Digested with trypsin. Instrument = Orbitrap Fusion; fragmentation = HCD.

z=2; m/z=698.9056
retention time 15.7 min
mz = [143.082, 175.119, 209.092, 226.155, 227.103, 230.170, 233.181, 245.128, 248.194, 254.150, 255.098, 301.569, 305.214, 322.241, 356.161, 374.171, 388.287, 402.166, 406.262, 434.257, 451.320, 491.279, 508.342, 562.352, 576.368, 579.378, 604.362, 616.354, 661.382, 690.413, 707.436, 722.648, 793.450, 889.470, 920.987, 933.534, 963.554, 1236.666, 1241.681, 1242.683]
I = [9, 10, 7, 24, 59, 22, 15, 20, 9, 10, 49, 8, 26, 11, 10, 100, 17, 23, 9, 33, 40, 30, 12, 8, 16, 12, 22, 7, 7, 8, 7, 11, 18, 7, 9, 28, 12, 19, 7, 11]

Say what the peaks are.
451.320,y1 +K[TMTpro]
508.342,y2 +G
793.450,y6
963.554,y8 +GI
434.257,b1 +[TMTpro]-E
491.279,b2 +G
604.362,b3 +I
661.382,b4 +G
889.470,b7 +GGN
406.262,a1
576.368,a3
305.214,cleaved tag

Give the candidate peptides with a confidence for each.
[TMTpro]-EGIGGGNGK[TMTpro]
Reliability: 99%